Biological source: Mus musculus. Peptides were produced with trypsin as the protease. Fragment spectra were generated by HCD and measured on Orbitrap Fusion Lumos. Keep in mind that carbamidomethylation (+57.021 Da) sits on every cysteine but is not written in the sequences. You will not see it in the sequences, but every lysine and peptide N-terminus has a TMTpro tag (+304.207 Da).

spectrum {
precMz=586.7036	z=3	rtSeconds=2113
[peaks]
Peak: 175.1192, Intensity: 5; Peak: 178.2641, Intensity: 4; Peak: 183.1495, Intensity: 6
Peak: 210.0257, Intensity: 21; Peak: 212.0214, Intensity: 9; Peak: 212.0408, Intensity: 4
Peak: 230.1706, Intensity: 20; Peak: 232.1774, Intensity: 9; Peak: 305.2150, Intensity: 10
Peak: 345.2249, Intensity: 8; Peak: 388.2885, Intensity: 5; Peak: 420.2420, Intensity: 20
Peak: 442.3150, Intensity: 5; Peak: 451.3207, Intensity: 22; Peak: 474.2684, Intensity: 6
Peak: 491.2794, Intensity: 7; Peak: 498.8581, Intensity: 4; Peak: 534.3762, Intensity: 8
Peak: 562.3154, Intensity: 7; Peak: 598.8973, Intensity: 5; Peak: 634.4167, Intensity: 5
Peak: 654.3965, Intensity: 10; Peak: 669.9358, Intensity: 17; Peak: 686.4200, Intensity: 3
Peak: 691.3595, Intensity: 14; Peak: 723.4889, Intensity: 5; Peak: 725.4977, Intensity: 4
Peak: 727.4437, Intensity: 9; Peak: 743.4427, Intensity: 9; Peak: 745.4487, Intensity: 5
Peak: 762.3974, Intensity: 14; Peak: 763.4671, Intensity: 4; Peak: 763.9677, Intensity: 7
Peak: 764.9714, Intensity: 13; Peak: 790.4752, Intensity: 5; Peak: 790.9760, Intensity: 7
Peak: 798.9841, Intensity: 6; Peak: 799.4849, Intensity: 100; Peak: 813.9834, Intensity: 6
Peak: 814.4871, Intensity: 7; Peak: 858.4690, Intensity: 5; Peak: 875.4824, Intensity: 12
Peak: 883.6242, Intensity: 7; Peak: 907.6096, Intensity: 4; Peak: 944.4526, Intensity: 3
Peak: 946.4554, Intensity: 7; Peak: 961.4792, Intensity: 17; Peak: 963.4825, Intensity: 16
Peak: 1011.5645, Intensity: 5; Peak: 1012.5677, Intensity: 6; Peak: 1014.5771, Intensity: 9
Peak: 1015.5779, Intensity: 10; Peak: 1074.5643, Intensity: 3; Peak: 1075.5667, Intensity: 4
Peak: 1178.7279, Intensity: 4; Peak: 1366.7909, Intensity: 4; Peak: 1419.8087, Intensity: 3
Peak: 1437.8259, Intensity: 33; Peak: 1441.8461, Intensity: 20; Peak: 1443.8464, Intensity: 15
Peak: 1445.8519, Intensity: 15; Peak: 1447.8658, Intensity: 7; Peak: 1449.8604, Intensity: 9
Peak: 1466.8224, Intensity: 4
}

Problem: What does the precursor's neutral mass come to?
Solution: By the relation M = (m/z − 1.00728) × 3, M is 1757.089 Da.

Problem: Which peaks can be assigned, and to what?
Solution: 451.3207 -> y1 +K | 883.6242 -> y2 +K | 442.3150 -> y2++ | 498.8581 -> y3++ +I | 534.3762 -> y4++ +A | 598.8973 -> y5++ +E | 634.4167 -> y6++ +A | 669.9358 -> y7++ +A | 420.2420 -> b1 +D | 491.2794 -> b2 +A | 562.3154 -> b3 +A | 691.3595 -> b4 +E | 762.3974 -> b5 +A | 875.4824 -> b6 +I | 654.3965 -> b7++ +K | 305.2150 -> whole tag

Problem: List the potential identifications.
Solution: DAAEAIKK - 0.99